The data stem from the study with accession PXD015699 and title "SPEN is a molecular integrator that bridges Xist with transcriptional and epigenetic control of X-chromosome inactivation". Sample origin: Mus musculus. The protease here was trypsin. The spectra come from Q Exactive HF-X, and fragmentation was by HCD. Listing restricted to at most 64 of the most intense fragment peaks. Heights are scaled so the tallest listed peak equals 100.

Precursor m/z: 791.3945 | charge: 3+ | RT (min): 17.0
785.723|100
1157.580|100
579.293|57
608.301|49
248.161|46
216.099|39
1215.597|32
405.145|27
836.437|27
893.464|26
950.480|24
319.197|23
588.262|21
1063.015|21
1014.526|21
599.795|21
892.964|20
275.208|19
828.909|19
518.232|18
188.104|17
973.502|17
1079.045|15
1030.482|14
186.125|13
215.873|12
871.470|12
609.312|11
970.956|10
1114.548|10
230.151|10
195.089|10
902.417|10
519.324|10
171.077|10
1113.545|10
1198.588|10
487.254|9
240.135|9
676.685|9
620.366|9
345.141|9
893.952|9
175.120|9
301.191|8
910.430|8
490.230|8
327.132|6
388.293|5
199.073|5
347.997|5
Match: NTEKDKGEQGKPSHSETSLATK (confidence 99%)
Formula: C97H162N30O39; Share of listed intensity explained: 82%; Bond coverage: 16 of 21; From protein: Nuclear speckle splicing regulatory protein 1 (Nsrp1, Q5NCR9); Taxon: Mus musculus; Residues the ladder does not order: N1-T2, G7-E8, G10-K11, P12-S13, S15-E16
Annotation: 186.13 -> int. KG, 188.10 -> a2, 199.07 -> b2-NH3, 216.10 -> b2, 230.15 -> y2-H2O, 248.16 -> y2, 301.19 -> y3-H2O, 319.20 -> y3, 327.13 -> b3-H2O, 345.14 -> b3, 487.25 -> y9 2+, 519.32 -> y5, 579.29 -> y11 2+, 588.26 -> b5, 599.80 -> b11-NH3 2+, 608.30 -> b11 2+, 620.37 -> y6, 676.69 -> y19 3+, 785.72 -> precursor-NH3 3+, 828.91 -> y16 2+, 836.44 -> y8, 892.96 -> y17 2+, 893.46 -> y17 2+ isotope, 902.42 -> b8, 950.48 -> y18 2+, 970.96 -> b18 2+, 973.50 -> y9, 1014.53 -> y19 2+, 1030.48 -> b9, 1063.02 -> b20 2+, 1079.05 -> y20 2+, 1113.55 -> b21 2+, 1157.58 -> y11, 1198.59 -> b11-NH3, 1215.60 -> b11